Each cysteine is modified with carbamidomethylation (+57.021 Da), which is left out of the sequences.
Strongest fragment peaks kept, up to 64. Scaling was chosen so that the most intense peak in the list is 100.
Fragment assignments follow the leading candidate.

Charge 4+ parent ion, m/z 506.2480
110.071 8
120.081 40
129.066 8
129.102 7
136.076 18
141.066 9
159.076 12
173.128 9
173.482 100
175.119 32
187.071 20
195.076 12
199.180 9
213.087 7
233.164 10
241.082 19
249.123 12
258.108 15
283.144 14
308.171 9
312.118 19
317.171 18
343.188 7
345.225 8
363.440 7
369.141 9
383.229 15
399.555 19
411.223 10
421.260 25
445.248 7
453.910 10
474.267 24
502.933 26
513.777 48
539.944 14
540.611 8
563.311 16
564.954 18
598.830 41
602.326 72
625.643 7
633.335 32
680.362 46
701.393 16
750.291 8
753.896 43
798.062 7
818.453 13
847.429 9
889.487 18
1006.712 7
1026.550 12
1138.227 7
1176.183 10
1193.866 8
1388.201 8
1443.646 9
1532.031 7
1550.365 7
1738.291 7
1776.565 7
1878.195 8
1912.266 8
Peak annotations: 175.12 [y1 +R], 633.34 [y5], 317.17 [y5²⁺], 818.45 [y7 +GK], 889.49 [y8 +A], 445.25 [y8²⁺], 1026.55 [y9 +H], 513.78 [y9²⁺], 563.31 [y10²⁺ +V], 598.83 [y11²⁺ +A], 399.56 [y11³⁺], 680.36 [y12²⁺ +Y], 453.91 [y12³⁺], 753.90 [y13²⁺ +F], 502.93 [y13³⁺], 564.95 [y15³⁺ +GE], 241.08 [b2-H2O], 312.12 [b3-H2O], 369.14 [b4-H2O], 129.07 [internal AG], 159.08 [internal GE-CO], 187.07 [internal GE], 258.11 [internal EAG], 308.17 [internal AVH], 110.07 [H immonium], 120.08 [F immonium], 136.08 [Y immonium]
What it could be:
  EEAGEFYAVHAGKPFVDR (confidence 0.99)
Modifications: none
Formula: C92H132N24O28
Precursor mass error: -0.7 ppm
Matched intensity: 53%
Cleavages seen: 10 of 17
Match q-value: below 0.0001
Source protein: Nucleoside diphosphate kinase (CHLRE_12g558700v5, A8JGW5)
Protein positions: 131-148
Observed mass: 2020.963 Da

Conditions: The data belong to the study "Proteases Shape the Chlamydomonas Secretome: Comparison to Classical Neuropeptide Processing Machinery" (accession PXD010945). Sample organism: Chlamydomonas reinhardtii. Sample details: material: soluble secretome of mating gametes; extract: SDS-PAGE gel slice, tryptic digest. Protein digestion was performed with trypsin. Peptides were fragmented with HCD and the spectra were recorded on Orbitrap Fusion.